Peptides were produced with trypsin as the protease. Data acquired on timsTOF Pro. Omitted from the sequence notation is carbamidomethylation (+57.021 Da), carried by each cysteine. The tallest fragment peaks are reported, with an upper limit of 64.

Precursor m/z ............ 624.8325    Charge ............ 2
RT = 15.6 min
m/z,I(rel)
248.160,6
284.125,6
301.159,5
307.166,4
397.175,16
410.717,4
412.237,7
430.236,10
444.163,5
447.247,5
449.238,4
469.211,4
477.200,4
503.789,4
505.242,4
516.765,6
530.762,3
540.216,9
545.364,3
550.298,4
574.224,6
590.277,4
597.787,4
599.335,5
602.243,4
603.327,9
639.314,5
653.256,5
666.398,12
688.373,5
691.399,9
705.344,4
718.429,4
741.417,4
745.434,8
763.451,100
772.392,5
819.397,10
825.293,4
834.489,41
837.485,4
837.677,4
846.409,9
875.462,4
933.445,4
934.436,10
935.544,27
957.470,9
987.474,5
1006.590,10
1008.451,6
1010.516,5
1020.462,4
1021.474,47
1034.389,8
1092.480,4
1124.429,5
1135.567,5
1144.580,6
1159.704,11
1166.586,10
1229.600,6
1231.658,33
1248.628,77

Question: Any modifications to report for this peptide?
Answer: Yes, namely acetylation on the N-terminus.

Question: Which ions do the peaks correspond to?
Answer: 248.160 y2 +TK | 666.398 y6 | 763.451 y7 +P | 834.489 y8 +A | 935.544 y9 +T | 503.789 y10²⁺ +A | 745.434 y7-H2O | 397.175 b4-H2O

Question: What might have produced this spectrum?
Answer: (ac)-AEATAPPALHTK - 99%

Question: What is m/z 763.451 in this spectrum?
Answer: For m/z 763.451, the assignment is y7: the last 7 residues (PPALHTK), charge 1+.

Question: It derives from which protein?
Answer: Proteasome assembly chaperone 3 (AM587_10017380, W2H8J6), residues 2 to 13; number of other genes with the same peptide: 1.